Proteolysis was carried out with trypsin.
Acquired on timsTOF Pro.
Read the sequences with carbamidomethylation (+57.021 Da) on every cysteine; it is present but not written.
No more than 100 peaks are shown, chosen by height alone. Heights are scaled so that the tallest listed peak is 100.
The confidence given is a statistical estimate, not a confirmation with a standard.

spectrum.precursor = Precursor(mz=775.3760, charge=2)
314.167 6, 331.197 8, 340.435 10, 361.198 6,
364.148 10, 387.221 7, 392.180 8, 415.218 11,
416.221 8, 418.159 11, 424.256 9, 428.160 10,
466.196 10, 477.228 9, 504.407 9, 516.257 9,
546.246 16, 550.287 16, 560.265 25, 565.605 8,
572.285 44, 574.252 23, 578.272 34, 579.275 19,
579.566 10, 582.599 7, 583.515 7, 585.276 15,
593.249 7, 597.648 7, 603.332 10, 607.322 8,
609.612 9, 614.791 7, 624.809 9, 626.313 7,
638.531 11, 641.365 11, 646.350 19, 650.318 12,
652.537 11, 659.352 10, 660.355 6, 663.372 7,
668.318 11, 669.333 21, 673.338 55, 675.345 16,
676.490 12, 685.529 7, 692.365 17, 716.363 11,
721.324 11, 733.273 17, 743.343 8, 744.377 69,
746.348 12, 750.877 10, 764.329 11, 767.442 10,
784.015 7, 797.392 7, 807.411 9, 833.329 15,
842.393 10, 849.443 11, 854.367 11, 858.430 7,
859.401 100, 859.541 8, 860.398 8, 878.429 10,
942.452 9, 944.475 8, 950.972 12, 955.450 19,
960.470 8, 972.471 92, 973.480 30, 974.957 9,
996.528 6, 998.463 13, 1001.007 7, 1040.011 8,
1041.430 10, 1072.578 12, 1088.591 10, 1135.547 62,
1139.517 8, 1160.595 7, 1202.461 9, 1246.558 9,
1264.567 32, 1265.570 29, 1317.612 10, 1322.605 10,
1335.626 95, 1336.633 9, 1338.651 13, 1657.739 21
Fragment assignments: 361.198 [y2 +WR]; 572.285 [y4 +PN]; 673.338 [y5 +T]; 744.377 [y6 +A]; 859.401 [y7 +D]; 972.471 [y8 +L]; 1135.547 [y9 +Y]; 1264.567 [y10 +E]; 1335.626 [y11 +A]; 668.318 [y11^2+]; 415.218 [b4]; 578.272 [b5 +Y]; 955.450 [y8-NH3]; 1246.558 [y10-H2O]; 1317.612 [y11-H2O]; 560.265 [b5-H2O]; 960.470 [b9-H2O]; 387.221 [a4]; 550.287 [a5]; 314.167 [IAE internal]; 364.148 [AEY internal]; 392.180 [YLD internal]; 477.228 [IAEY internal]; 579.275 [b5 isotope]; 860.398 [y7 isotope]; 973.480 [y8 isotope]; 1265.570 [y10 isotope]; 1336.633 [y11 isotope]
Call: TIAEYLDATPNWR (prob. 99%)
Precursor mass error: -12.8 ppm | Matched intensity: 53% | Cleavages seen: 9 of 12 | Residues whose order the peaks leave open: T1-I2, P10-N11, W12-R13